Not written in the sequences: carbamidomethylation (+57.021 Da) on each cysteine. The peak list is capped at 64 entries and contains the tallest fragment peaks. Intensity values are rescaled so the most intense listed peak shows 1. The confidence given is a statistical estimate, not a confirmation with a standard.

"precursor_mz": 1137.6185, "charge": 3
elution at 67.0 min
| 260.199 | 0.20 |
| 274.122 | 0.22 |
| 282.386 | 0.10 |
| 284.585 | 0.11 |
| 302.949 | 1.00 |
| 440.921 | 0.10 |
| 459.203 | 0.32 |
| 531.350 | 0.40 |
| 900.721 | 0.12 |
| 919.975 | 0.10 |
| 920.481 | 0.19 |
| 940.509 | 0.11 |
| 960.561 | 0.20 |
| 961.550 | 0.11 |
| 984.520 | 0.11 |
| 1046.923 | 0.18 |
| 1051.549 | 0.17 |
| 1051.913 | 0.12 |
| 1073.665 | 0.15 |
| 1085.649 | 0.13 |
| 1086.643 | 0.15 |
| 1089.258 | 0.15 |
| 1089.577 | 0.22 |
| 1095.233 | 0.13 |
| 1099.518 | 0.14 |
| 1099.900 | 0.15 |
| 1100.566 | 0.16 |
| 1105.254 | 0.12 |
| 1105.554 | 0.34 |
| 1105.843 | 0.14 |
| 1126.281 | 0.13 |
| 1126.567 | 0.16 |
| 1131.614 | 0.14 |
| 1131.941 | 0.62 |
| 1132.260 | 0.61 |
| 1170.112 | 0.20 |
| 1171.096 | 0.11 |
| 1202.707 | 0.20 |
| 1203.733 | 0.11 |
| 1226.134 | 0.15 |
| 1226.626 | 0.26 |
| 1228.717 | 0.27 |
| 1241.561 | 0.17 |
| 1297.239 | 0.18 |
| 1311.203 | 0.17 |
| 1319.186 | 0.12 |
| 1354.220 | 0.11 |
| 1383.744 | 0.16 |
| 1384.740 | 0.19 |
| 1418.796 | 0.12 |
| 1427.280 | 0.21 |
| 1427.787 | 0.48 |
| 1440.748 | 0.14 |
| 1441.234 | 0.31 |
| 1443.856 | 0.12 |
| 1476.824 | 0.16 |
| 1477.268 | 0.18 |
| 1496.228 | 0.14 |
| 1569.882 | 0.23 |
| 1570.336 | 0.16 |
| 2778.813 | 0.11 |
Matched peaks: 1131.941 = p-NH3 3+, 1427.787 = y26 2+ isotope, 531.350 = y5, 459.203 = b4, 1226.626 = b22 2+ isotope, 274.122 = b2, 1427.280 = y26 2+, 1202.707 = y11, 260.199 = y2, 960.561 = y9, 920.481 = b17 2+ isotope, 1241.561 = b12, 1383.744 = y25 2+, 1476.824 = y27 2+, 1073.665 = y10, 1226.134 = b22 2+, 1131.614 = p-H2O 3+, 1440.748 = b26 2+, 1085.649 = y19 2+, 1443.856 = y13, 1319.186 = b24 2+, 1418.796 = y26-NH3 2+, 984.520 = b18 2+, 919.975 = b17 2+
Best match: ICNAVSSSHGLDRKTVLEQLELSVKDGTILK
Match confidence: good
Formula: C146H252N42O49S; Mass error: +2.9 ppm; Matched intensity: 41%; Cleavages seen: 13 of 30; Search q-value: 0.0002; Source protein: Histone acetyltransferase KAT6A (KAT6A, Q92794); Location: 32-62; Species: Homo sapiens; Measured neutral mass: 3409.834 Da; Order not shown by the fragments: I1-C2, N3-A4, S7-D12, R13-L17, Q19-L20, S23-V24, K25-D26, G27-I29, L30-K31

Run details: Organism(s): Homo sapiens. Conditions of this sample: strain: HEK293; material: cells; extract: FLAG immunoprecipitation. Protein cleavage by trypsin. The spectra come from Q Exactive HF, and fragmentation was by HCD.